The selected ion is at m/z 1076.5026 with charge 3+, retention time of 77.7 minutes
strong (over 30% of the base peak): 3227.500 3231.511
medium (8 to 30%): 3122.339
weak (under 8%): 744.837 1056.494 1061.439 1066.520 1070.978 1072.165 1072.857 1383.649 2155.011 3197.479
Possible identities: {"DAEEW(ox)FHTKSAELNKEVSTNTAM(ox)IQTSK": "doubtful, 30%"}
Observed mass: 3226.486 Da
Peaks accounted for:
1383.649: y24-NH3 2+
3227.500: parent

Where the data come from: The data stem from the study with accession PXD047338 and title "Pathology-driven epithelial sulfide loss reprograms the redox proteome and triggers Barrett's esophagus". Source organism: Homo sapiens. Conditions of this sample: material: esophageal biopsy. Digestion was done with trypsin. Instrument | timsTOF Pro 2.